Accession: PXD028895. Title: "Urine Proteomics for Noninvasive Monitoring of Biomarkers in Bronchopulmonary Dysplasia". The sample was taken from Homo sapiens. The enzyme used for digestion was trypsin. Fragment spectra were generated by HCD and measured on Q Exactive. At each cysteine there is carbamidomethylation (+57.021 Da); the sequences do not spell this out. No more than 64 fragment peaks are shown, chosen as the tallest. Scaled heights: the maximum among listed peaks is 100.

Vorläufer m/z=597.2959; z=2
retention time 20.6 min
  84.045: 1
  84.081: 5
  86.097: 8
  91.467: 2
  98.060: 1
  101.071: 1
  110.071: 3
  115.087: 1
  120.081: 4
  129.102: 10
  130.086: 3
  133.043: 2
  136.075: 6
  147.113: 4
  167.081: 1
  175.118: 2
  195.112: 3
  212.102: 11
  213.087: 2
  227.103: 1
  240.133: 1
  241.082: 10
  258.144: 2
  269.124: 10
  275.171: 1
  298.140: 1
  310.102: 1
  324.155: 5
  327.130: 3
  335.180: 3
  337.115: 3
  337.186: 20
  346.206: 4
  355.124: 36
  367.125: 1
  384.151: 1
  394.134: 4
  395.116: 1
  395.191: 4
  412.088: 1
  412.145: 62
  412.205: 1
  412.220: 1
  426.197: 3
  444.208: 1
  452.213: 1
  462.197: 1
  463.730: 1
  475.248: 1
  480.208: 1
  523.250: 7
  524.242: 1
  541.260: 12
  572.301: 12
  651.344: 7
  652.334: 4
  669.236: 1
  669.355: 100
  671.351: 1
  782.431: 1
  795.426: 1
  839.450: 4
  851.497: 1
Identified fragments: 147.113 y1, 275.171 y2, 346.206 y3, 475.248 y4, 572.301 y5, 669.355 y6, 335.180 y6++, 782.431 y7, 839.450 y8, 241.082 b2, 355.124 b3, 412.145 b4, 129.102 y1-H2O, 130.086 y1-NH3, 258.144 y2-NH3, 651.344 y6-H2O, 652.334 y6-NH3, 337.115 b3-H2O, 394.134 b4-H2O, 395.116 b4-NH3, 213.087 a2, 327.130 a3, 384.151 a4, 195.112 internal PP, 212.102 internal PN, 227.103 internal PE, 269.124 internal PNG, 298.140 internal PEA, 324.155 internal PPE, 395.191 internal PPEA, 426.197 internal PEAQ, 523.250 internal PPEAQ, 84.045 imm E-H2O, 84.081 imm K-NH3, 86.097 imm L/I, 101.071 imm Q
Possible identities: {"[+27.9949]-DPNGLPPEAQK": "fairly confident"}
Chemical formula: C51H80N14O19 | Calculated monoisotopic mass: 1192.5724 Da | Precursor mass error: +4.0 ppm | Share of listed intensity explained: 82% | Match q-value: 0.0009 | Residues the ladder does not order: D1-P2